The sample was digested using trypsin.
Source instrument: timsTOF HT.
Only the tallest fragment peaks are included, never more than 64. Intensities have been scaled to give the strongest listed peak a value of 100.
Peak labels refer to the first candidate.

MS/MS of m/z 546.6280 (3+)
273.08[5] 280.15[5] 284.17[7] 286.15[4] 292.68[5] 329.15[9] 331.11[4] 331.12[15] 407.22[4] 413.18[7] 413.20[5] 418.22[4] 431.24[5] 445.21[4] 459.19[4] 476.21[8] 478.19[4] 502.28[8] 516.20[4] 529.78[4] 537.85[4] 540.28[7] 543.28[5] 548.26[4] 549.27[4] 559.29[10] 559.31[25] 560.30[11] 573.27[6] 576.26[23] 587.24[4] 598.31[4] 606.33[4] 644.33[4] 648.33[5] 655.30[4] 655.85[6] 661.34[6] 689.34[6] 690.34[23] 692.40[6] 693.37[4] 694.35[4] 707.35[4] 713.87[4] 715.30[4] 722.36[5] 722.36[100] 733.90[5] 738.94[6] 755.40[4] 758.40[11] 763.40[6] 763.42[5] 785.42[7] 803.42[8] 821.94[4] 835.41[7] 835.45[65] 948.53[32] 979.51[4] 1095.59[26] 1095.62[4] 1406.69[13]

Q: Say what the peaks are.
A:
722.36  y6
835.45  y7
948.53  y8
1095.59  y9
559.31  y5
690.34  b6
331.12  internal-TND
1406.69  y12-NH3
329.15  internal-NDV
502.28  y4
476.21  internal-NDVF
803.42  b7
785.42  b7-H2O
284.17  y2
280.15  y5++
431.24  y3
543.28  b5
418.22  y7++

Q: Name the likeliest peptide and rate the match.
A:
1) LTNDVFLLYGAFHK (99%)